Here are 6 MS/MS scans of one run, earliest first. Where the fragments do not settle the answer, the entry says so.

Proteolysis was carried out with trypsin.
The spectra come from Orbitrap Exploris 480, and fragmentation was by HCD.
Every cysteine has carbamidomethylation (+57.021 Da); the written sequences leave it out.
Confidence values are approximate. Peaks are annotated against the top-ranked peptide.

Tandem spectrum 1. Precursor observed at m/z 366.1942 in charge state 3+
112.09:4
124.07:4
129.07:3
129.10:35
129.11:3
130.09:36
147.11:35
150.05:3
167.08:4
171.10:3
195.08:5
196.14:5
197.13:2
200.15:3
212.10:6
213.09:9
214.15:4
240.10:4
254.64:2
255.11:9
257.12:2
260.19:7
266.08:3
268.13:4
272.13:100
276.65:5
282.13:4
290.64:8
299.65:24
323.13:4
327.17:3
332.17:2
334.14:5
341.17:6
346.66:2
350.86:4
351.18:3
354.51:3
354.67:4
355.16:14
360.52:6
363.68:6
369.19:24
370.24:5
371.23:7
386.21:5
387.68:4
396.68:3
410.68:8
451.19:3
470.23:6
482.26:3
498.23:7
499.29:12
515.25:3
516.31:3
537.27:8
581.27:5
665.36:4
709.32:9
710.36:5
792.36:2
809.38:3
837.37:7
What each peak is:
147.11,y1
260.19,y2
516.31,y4
272.13,b2
369.19,b3
498.23,b4
581.27,b5
709.32,b6
355.16,b6++
837.37,b7
129.10,y1-H2O
130.09,y1-NH3
370.24,y3-H2O
371.23,y3-NH3
499.29,y4-NH3
255.11,b2-NH3
351.18,b3-H2O
282.13,b5-H2O++
410.68,b7-NH3++
129.11,a1
470.23,a4
360.52,prec-NH3+++
212.10,internal T[-18.0106]Q
213.09,internal DP
257.12,internal QQ
112.09,immonium R-NH3
Assignment: RDPET[-18.0106]QQIK, fairly high

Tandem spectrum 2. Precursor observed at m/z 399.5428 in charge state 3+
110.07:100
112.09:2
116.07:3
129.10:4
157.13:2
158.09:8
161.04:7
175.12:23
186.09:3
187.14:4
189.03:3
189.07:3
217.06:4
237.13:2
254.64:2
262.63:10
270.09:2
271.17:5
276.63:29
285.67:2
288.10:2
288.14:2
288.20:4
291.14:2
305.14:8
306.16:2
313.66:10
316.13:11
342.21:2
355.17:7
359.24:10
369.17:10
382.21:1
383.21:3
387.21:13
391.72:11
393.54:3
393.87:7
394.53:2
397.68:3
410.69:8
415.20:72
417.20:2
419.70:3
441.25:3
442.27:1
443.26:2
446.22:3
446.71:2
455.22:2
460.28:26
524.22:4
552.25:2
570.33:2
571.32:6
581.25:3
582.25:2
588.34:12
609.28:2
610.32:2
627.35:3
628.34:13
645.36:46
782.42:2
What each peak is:
175.12,y1
288.20,y2
359.24,y3
460.28,y4
588.34,y5
645.36,y6
782.42,y7
391.72,y7++
441.25,y8++
217.06,b2
316.13,b3
415.20,b4
552.25,b5
276.63,b5++
609.28,b6
305.14,b6++
369.17,b7++
419.70,b8++
455.22,b9++
158.09,y1-NH3
271.17,y2-NH3
342.21,y3-NH3
442.27,y4-H2O
443.26,y4-NH3
570.33,y5-H2O
571.32,y5-NH3
285.67,y5-H2O++
627.35,y6-H2O
628.34,y6-NH3
383.21,y7-NH3++
410.69,b8-H2O++
189.07,a2
288.14,a3
387.21,a4
393.54,prec-H2O+++
393.87,prec-NH3+++
186.09,internal GQ
237.13,internal VH
110.07,immonium H
112.09,immonium R-NH3
Assignment: M[+15.9949]S[-18.0106]VVHGQTAIR, fairly high

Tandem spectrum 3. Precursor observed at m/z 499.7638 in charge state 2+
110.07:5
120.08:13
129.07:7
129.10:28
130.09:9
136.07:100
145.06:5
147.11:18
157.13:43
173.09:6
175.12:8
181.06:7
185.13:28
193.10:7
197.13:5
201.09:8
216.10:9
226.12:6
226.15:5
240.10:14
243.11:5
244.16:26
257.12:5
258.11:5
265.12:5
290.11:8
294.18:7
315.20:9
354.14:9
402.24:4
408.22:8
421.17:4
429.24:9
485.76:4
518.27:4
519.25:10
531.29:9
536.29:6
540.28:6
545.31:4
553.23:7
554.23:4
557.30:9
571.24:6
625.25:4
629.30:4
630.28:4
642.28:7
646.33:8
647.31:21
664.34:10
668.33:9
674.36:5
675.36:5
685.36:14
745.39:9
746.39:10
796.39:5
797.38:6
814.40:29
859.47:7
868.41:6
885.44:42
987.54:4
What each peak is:
147.11,y1
244.16,y2
315.20,y3
429.24,y4
557.30,y5
685.36,y6
814.40,y7
885.44,y8
185.13,b2
129.10,y1-H2O
130.09,y1-NH3
226.15,y2-H2O
540.28,y5-NH3
668.33,y6-NH3
796.39,y7-H2O
868.41,y8-NH3
157.13,a2
Assignment: IAEQQNAPK, high

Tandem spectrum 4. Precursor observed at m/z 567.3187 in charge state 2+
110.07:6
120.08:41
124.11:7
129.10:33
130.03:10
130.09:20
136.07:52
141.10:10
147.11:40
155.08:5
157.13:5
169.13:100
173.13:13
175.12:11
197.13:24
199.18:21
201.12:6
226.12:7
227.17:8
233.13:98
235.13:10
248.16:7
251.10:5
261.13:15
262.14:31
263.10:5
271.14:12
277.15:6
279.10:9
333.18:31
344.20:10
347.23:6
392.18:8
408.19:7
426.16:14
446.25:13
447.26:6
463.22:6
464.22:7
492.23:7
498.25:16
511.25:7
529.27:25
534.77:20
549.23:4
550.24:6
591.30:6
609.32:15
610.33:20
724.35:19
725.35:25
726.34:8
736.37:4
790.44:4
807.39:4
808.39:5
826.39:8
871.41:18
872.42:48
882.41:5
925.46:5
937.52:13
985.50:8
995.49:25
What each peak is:
147.11,y1
248.16,y2
347.23,y3
790.44,y7
197.13,b2
344.20,b3
129.10,y1-H2O
130.09,y1-NH3
169.13,a2
492.23,internal VFNM
120.08,immonium F
Assignment: PVFNMVVVTK, medium

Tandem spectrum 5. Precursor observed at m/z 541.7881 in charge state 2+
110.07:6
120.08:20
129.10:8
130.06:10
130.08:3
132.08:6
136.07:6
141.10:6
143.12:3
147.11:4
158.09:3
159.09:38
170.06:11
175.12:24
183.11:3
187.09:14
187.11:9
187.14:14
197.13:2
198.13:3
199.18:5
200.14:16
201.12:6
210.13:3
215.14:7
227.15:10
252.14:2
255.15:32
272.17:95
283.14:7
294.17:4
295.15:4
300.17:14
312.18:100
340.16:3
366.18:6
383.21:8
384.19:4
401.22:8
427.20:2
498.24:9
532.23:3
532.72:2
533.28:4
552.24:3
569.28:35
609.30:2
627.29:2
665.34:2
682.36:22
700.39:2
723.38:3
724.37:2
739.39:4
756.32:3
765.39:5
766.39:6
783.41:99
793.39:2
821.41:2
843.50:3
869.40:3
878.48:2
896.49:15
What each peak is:
175.12,y1
312.18,y2
427.20,y3
498.24,y4
569.28,y5
682.36,y6
783.41,y7
896.49,y8
300.17,b2
401.22,b3
158.09,y1-NH3
294.17,y2-H2O
295.15,y2-NH3
552.24,y5-NH3
665.34,y6-NH3
765.39,y7-H2O
766.39,y7-NH3
878.48,y8-H2O
383.21,b3-H2O
272.17,a2
187.14,internal IT-CO
197.13,internal IT-H2O
215.14,internal IT
110.07,immonium H
159.09,immonium W
Assignment: WITIAADHR, high

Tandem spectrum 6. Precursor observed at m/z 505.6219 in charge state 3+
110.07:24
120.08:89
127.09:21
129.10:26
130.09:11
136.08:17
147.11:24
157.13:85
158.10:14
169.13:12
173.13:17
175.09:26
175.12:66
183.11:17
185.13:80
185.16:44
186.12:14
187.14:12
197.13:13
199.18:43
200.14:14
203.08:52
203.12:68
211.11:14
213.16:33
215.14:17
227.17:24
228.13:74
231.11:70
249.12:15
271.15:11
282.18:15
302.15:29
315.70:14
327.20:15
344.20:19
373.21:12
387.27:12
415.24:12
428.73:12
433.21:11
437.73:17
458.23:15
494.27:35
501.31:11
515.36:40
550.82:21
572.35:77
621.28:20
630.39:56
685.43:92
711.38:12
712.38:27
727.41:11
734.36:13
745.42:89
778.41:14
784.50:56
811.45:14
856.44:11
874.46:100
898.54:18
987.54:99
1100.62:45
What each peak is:
175.12,y1
387.27,y3
515.36,y4
630.39,y5
315.70,y5++
745.42,y6
373.21,y6++
874.46,y7
437.73,y7++
987.54,y8
494.27,y8++
1100.62,y9
550.82,y9++
185.13,b2
415.24,b4
727.41,y6-H2O
856.44,y7-H2O
428.73,y7-H2O++
157.13,a2
302.15,internal AMV
344.20,internal MVI
Assignment: IAMVILEN[+0.9840]DKLVR, high